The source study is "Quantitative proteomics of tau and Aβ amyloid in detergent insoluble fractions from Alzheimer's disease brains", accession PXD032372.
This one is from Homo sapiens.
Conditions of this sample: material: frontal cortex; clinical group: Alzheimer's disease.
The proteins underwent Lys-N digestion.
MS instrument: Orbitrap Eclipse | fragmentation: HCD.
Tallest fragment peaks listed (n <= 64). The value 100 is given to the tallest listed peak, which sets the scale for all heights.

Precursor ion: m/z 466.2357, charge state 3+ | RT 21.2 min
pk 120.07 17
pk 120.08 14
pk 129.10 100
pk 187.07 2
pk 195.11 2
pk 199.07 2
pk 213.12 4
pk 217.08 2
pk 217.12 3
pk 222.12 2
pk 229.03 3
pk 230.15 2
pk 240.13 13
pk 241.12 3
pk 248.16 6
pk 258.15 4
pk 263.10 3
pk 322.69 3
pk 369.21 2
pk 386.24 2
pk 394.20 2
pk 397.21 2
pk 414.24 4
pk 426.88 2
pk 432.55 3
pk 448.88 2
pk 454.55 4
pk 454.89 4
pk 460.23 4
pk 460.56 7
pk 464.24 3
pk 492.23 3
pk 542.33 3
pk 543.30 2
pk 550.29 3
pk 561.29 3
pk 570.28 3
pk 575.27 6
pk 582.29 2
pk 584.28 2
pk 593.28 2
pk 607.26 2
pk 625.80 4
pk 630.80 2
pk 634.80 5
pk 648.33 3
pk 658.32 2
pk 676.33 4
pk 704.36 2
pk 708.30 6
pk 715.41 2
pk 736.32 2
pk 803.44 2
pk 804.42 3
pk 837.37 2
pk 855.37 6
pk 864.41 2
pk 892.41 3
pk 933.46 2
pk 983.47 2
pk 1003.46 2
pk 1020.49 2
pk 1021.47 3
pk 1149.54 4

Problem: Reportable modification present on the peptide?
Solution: No, there is none to report.

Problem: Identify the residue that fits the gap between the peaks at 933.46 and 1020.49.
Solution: Subtraction gives 87.03, which matches the residue mass of serine (S) (87.03).

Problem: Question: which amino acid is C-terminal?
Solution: The residue is threonine (T).

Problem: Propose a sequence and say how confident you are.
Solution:
#1 KEGVKFDESEKT (prob. 99%)

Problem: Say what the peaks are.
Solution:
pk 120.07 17 [y1]
pk 120.08 14 [imm. F]
pk 129.10 100 [none]
pk 187.07 2 [int. EG]
pk 195.11 2 [none]
pk 199.07 2 [int. ES-H2O]
pk 213.12 4 [none]
pk 217.08 2 [int. ES]
pk 217.12 3 [none]
pk 222.12 2 [none]
pk 229.03 3 [none]
pk 230.15 2 [a2]
pk 240.13 13 [b2-H2O]
pk 241.12 3 [b2-NH3]
pk 248.16 6 [y2]
pk 258.15 4 [b2]
pk 263.10 3 [int. FD]
pk 322.69 3 [none]
pk 369.21 2 [none]
pk 386.24 2 [a4]
pk 394.20 2 [b7-NH3 2+]
pk 397.21 2 [b4-NH3]
pk 414.24 4 [b4]
pk 426.88 2 [none]
pk 432.55 3 [none]
pk 448.88 2 [none]
pk 454.55 4 [none]
pk 454.89 4 [none]
pk 460.23 4 [p-H2O 3+]
pk 460.56 7 [p-NH3 3+]
pk 464.24 3 [y4]
pk 492.23 3 [y8 2+]
pk 542.33 3 [b5]
pk 543.30 2 [none]
pk 550.29 3 [none]
pk 561.29 3 [none]
pk 570.28 3 [y10 2+]
pk 575.27 6 [b10 2+]
pk 582.29 2 [none]
pk 584.28 2 [none]
pk 593.28 2 [y5]
pk 607.26 2 [none]
pk 625.80 4 [y11-H2O 2+]
pk 630.80 2 [b11-NH3 2+]
pk 634.80 5 [y11 2+]
pk 648.33 3 [none]
pk 658.32 2 [none]
pk 676.33 4 [none]
pk 704.36 2 [none]
pk 708.30 6 [y6]
pk 715.41 2 [none]
pk 736.32 2 [none]
pk 803.44 2 [none]
pk 804.42 3 [b7]
pk 837.37 2 [y7-H2O]
pk 855.37 6 [y7]
pk 864.41 2 [none]
pk 892.41 3 [none]
pk 933.46 2 [b8]
pk 983.47 2 [y8]
pk 1003.46 2 [b9-NH3]
pk 1020.49 2 [b9]
pk 1021.47 3 [none]
pk 1149.54 4 [b10]

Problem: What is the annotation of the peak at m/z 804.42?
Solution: The m/z 804.42 peak is b7, meaning the first 7 residues (KEGVKFD), charge 1+.